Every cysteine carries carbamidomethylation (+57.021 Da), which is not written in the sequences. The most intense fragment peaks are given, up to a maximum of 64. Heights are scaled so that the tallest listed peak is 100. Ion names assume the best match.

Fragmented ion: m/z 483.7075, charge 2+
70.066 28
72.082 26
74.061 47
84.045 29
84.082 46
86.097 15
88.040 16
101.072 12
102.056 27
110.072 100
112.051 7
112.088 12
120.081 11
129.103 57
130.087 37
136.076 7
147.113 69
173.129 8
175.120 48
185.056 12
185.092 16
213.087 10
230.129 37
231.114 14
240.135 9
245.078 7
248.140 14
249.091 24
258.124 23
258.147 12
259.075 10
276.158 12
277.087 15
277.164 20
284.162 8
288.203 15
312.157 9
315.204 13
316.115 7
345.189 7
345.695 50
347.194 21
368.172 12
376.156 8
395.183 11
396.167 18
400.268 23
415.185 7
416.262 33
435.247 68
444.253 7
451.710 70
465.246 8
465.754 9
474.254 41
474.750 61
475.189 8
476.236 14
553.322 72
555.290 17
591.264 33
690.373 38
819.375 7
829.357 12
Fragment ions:
451.710	p-CH4SO^2
147.113	y_1
129.103	y_1-H2O
84.082	immonium K-NH3
130.087	y_1-NH3
591.264	y_5
84.045	immonium E-H2O
102.056	immonium E
72.082	immonium V
249.091	a_2
347.194	y_3
88.040	immonium D
277.087	b_2
476.236	y_4
258.147	y_2-H2O
276.158	y_2
259.075	b_2-H2O
213.087	b_2-CH4SO
312.157	b_3-CH4SO
376.156	b_3
819.375	y_7
Hits:
#1 M[Oxidation]EVDEAEK 99%
Modified residues: oxidation on M1
Molecular formula: C38H63N9O18S
Precursor error: -0.8 ppm
Bond coverage: 7 of 7
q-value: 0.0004
Protein's organism: Homo sapiens
Observed mass: 965.400 Da
Order not shown by the fragments: none

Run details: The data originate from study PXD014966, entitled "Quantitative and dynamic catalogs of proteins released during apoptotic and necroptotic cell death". Sample source (organism): Homo sapiens. For digestion, trypsin was used. Fragmentation was done with HCD.